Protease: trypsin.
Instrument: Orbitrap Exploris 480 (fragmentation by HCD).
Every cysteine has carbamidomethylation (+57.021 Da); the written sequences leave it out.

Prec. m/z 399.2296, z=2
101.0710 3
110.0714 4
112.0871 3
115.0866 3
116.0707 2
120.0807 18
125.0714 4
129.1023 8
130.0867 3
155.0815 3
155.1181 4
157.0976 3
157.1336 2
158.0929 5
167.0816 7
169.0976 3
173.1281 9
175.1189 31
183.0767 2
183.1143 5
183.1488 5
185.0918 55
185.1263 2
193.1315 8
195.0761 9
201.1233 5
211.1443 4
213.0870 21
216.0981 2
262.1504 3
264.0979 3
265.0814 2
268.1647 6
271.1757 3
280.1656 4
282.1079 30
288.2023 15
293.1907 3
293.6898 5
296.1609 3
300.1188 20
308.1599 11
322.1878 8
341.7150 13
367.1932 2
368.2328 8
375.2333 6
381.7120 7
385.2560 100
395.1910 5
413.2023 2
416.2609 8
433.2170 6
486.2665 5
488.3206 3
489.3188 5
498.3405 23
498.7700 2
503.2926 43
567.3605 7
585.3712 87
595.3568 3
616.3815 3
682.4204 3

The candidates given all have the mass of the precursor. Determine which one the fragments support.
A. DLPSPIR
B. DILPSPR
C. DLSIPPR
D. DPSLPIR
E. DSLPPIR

D, peptide DPSLPIR. A count of matched b and y ions gives 6 for A, 3 for B, 3 for C, 11 for D and 6 for E.

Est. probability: 0.90
Close rivals: DPSLPLR (0.10)
Peaks accounted for for the first candidate: imm(R-NH3) (112.0871) | y1-NH3 (158.0929) | internal SL-CO (173.1281) | y1 (175.1189) | internal SL-H2O (183.1143) | internal LP-CO (183.1488) | a2 (185.0918) | b2-H2O (195.0761) | internal SL (201.1233) | internal LP (211.1443) | b2 (213.0870) | y2-NH3 (271.1757) | b3-H2O (282.1079) | y2 (288.2023) | y5++ (293.1907) | b3 (300.1188) | y6++ (341.7150) | y3-NH3 (368.2328) | y3 (385.2560) | b4-H2O (395.1910) | b4 (413.2023) | y4 (498.3405) | y5-H2O (567.3605) | y5 (585.3712) | y6 (682.4204)